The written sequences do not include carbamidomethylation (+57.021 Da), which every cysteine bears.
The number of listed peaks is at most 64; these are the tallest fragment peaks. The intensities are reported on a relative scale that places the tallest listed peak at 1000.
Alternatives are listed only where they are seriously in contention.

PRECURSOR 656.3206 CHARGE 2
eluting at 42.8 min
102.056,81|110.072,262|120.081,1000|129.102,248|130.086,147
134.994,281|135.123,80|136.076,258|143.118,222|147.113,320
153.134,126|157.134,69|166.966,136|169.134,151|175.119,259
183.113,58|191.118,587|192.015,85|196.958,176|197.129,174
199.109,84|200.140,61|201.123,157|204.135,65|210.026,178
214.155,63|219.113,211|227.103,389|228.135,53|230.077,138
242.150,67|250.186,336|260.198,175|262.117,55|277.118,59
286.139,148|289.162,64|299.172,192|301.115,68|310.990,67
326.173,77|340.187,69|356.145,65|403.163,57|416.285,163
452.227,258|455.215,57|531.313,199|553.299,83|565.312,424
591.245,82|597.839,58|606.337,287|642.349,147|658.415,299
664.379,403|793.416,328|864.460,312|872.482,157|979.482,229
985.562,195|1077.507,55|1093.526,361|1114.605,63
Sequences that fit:
1) AFNDAEVLYNR	0.99
Modifications: none; Elemental formula: C58H86N16O19; Calculated monoisotopic mass: 1310.6255 Da; Intensity explained: 41%; Cleavages seen: 9 of 10; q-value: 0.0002; Source protein: Structural maintenance of chromosomes protein 6 (Smc6, Q924W5); Location: 365-375; Precursor neutral mass: 1310.627 Da; Residues the ladder does not order: A1-F2
What each peak is:
102.056,81 "imm(E)"|110.072,262 "unknown"|120.081,1000 "imm(F)"|129.102,248 "unknown"|130.086,147 "unknown"
134.994,281 "unknown"|135.123,80 "unknown"|136.076,258 "imm(Y)"|143.118,222 "unknown"|147.113,320 "unknown"
153.134,126 "unknown"|157.134,69 "unknown"|166.966,136 "unknown"|169.134,151 "unknown"|175.119,259 "y(1)"
183.113,58 "unknown"|191.118,587 "a(2)"|192.015,85 "unknown"|196.958,176 "unknown"|197.129,174 "unknown"
199.109,84 "unknown"|200.140,61 "unknown"|201.123,157 "unknown"|204.135,65 "unknown"|210.026,178 "unknown"
214.155,63 "unknown"|219.113,211 "b(2)"|227.103,389 "unknown"|228.135,53 "unknown"|230.077,138 "unknown"
242.150,67 "unknown"|250.186,336 "unknown"|260.198,175 "unknown"|262.117,55 "unknown"|277.118,59 "unknown"
286.139,148 "unknown"|289.162,64 "y(2)"|299.172,192 "unknown"|301.115,68 "int NDA"|310.990,67 "unknown"
326.173,77 "unknown"|340.187,69 "unknown"|356.145,65 "unknown"|403.163,57 "unknown"|416.285,163 "unknown"
452.227,258 "y(3)"|455.215,57 "unknown"|531.313,199 "unknown"|553.299,83 "unknown"|565.312,424 "y(4)"
591.245,82 "unknown"|597.839,58 "unknown"|606.337,287 "unknown"|642.349,147 "unknown"|658.415,299 "unknown"
664.379,403 "y(5)"|793.416,328 "y(6)"|864.460,312 "y(7)"|872.482,157 "unknown"|979.482,229 "y(8)"
985.562,195 "unknown"|1077.507,55 "unknown"|1093.526,361 "y(9)"|1114.605,63 "unknown"

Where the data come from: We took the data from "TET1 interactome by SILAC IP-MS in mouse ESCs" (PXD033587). This one is from Mus musculus. Sample details: material: embryonic stem cells; silac mix: Tet1 FLAG IP (light) vs empty vector IP (heavy). Peptides were produced with trypsin as the protease. MS2 spectra: HCD, acquired on LTQ Orbitrap Velos.